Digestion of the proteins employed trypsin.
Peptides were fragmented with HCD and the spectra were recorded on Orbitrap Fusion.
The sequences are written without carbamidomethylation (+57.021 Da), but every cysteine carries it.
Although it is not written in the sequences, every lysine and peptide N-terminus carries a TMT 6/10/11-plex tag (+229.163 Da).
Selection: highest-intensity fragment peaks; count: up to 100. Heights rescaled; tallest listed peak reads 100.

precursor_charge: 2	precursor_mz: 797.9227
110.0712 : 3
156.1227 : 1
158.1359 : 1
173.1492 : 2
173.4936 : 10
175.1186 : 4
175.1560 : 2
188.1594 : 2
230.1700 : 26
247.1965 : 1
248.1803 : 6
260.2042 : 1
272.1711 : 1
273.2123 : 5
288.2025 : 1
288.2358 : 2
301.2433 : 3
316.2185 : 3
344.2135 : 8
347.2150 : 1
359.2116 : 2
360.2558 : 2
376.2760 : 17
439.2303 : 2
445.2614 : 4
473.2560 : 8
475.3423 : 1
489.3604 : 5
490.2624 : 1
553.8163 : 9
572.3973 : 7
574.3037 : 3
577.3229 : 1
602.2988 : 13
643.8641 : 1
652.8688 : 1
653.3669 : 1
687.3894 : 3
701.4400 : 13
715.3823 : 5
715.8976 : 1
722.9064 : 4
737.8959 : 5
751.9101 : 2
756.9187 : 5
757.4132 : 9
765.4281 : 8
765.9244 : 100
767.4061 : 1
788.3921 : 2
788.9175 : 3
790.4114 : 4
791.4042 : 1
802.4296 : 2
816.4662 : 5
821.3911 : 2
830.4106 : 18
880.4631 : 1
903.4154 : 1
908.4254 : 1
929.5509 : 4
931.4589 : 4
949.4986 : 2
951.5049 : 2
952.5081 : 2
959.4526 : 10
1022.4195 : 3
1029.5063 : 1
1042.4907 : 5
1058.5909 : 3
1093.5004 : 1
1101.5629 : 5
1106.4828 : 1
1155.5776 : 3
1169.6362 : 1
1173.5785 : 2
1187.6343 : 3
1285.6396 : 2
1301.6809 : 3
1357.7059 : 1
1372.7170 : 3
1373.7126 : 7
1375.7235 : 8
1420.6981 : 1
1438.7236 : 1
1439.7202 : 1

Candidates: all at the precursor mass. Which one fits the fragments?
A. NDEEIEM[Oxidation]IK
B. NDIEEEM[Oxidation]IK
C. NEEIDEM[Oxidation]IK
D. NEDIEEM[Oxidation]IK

Choice C (NEEIDEM[Oxidation]IK).

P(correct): 0.99
Peak identities:
230.1700 → tag ion
316.2185 → a1
344.2135 → b1
376.2760 → y1
445.2614 → a2
473.2560 → b2
489.3604 → y2
572.3973 → y3-CH4SO
574.3037 → a3
602.2988 → b3
687.3894 → a4
701.4400 → y4-CH4SO
715.3823 → b4
765.9244 → precursor-CH4SO^2
788.9175 → precursor-H2O^2
816.4662 → y5-CH4SO
830.4106 → b5
880.4631 → y5
929.5509 → y6-CH4SO
931.4589 → a6
959.4526 → b6
1042.4907 → b7-CH4SO
1058.5909 → y7-CH4SO
1106.4828 → b7
1155.5776 → b8-CH4SO
1187.6343 → y8-CH4SO